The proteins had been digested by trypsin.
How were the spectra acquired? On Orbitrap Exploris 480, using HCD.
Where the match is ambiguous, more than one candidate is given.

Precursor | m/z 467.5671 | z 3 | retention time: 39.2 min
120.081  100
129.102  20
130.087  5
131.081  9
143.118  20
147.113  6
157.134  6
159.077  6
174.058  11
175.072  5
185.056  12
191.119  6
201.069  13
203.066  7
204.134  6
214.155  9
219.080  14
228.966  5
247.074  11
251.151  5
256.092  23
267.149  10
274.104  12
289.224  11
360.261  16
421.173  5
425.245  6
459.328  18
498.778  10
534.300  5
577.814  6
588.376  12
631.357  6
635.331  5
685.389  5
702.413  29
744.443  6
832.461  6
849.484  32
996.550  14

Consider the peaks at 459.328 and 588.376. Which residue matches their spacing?
The gap comes to 129.048. The residue that fits is glutamate (E), residue mass 129.043.

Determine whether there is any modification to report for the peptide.
Reportable modification: yes; methylation on K11.

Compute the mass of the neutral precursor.
1399.679 Da, found by subtracting 1.00728 from the m/z and multiplying the difference by 3.

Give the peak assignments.
147.113 [y1] | 289.224 [y2] | 360.261 [y3] | 459.328 [y4] | 588.376 [y5] | 702.413 [y6] | 849.484 [y7] | 425.245 [y7(2+)] | 996.550 [y8] | 498.778 [y8(2+)] | 534.300 [y9(2+)] | 577.814 [y10(2+)] | 635.331 [y11(2+)] | 247.074 [b2] | 129.102 [y1-18] | 130.087 [y1-17] | 685.389 [y6-17] | 832.461 [y7-17] | 219.080 [a2] | 131.081 [internal SA-28] | 159.077 [internal SA] | 175.072 [internal DS-28] | 185.056 [internal DS-18] | 203.066 [internal DS] | 214.155 [internal AK[Methyl]] | 256.092 [internal DSA-18] | 274.104 [internal DSA] | 421.173 [internal DSAF] | 120.081 [imm. F]

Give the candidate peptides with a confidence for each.
MDSAFFNEVAK[Methyl]K [strong]

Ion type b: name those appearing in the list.
b2.